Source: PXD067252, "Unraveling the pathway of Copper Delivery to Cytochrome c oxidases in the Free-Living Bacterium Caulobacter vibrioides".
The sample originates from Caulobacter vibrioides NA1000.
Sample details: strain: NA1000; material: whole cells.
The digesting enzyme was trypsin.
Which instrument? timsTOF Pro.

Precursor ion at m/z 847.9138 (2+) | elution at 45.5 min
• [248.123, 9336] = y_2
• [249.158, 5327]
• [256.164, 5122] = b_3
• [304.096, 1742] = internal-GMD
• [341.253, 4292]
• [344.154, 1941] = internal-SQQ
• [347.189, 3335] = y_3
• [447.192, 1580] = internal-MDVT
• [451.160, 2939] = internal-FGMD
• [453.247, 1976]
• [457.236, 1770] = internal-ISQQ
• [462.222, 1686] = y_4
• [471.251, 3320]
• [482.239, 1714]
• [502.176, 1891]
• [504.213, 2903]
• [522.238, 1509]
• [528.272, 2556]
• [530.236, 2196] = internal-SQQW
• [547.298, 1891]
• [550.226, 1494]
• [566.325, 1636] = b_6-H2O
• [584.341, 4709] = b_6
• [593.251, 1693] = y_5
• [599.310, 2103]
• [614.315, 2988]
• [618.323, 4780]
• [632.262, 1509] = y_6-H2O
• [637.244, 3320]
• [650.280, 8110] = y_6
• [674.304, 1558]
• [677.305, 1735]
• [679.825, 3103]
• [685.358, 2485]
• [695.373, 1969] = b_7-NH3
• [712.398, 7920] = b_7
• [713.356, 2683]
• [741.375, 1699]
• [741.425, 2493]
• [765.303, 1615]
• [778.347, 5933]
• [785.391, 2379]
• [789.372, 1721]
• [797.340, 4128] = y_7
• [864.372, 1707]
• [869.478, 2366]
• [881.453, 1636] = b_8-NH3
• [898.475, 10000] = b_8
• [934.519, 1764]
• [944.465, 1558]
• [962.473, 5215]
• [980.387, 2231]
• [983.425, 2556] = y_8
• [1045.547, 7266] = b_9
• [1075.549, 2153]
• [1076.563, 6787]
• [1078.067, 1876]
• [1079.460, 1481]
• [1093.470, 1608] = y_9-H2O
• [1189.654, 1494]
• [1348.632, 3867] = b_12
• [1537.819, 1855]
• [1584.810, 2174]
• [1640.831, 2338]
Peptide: LAAISQQWFGMDVTQ
Confidence: 0.99
Cleavages seen: 9 of 14 | Source protein: Cystine-binding protein (CCNA_01508, A0A0H3C890) | Residues: 247-261